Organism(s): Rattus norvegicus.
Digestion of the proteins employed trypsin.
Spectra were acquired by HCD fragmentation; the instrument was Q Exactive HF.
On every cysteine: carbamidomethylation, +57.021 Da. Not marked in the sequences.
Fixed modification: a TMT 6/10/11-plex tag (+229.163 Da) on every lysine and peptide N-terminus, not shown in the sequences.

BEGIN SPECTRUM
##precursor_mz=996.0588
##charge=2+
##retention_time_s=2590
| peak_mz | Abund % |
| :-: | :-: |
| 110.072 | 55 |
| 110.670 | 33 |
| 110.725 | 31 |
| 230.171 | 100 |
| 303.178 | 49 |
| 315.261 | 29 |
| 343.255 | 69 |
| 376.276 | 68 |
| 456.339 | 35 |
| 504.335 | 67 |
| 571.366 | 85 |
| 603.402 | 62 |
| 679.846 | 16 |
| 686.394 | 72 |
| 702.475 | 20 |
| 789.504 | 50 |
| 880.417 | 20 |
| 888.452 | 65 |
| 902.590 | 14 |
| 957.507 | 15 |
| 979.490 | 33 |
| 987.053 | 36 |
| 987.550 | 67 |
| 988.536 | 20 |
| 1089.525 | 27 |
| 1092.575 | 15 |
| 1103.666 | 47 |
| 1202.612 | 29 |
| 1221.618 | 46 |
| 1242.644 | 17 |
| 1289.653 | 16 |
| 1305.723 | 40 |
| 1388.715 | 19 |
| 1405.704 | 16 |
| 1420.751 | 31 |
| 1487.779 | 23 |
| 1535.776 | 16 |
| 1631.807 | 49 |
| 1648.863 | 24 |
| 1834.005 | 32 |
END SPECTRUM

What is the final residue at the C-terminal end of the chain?
Lysine, K.

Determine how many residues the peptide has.
Its length is 14 residues.

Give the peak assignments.
230.17 = intact tag; 571.37 = b3+; 686.39 = b4+; 343.26 = b1+; 376.28 = y1+; 504.34 = y2+; 987.55 = parent-NH3++; 888.45 = b6+; 603.40 = y3+; 789.50 = y5+; 1103.67 = y8+; 1305.72 = y10+; 987.05 = parent-H2O++; 456.34 = b2+; 1420.75 = y11+; 1202.61 = b9+; 315.26 = a1+; 1089.53 = b8+; 1648.86 = y13+; 1487.78 = b12+; 702.48 = y4+; 1388.72 = b11+; 1289.65 = b10+; 1535.78 = y12+; 902.59 = y6+

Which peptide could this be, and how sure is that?
ILDDSDSNISVVQK
Certainty: 99%
Also possible: none in contention

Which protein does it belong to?
E3 SUMO-protein ligase RanBP2 (Ranbp2, A0A8I5YC36), residues 721 to 734 (other genes whose proteins hold it: 1).